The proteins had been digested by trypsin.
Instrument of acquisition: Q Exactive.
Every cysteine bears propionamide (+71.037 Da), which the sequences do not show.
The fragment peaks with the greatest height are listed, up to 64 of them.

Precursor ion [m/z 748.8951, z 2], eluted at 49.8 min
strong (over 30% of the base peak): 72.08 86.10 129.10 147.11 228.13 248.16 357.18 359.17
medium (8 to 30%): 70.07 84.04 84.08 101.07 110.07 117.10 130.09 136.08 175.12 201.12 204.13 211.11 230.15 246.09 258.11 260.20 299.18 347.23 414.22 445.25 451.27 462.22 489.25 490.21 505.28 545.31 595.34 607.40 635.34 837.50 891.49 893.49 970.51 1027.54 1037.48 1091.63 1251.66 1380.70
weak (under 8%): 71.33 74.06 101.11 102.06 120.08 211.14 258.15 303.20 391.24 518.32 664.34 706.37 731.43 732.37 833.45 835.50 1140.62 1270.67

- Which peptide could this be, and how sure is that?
  VQELGHGCAALVTK (prob. 0.99)

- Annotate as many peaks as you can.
  72.08 -> imm. V, 74.06 -> imm. T, 84.04 -> imm. E-H2O, 84.08 -> imm. K-NH3, 86.10 -> imm. L/I, 101.07 -> imm. Q, 101.11 -> imm. K, 102.06 -> imm. E, 110.07 -> imm. H, 129.10 -> y1-H2O, 130.09 -> y1-NH3, 147.11 -> y1, 201.12 -> internal VT, 211.11 -> b2-NH3, 228.13 -> b2, 230.15 -> y2-H2O, 246.09 -> internal CA, 248.16 -> y2, 347.23 -> y3, 357.18 -> b3, 635.34 -> y12²⁺, 664.34 -> b6, 833.45 -> y8, 970.51 -> y9, 1027.54 -> y10, 1037.48 -> b10, 1140.62 -> y11, 1251.66 -> y12-H2O, 1380.70 -> y13-NH3

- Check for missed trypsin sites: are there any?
  Zero.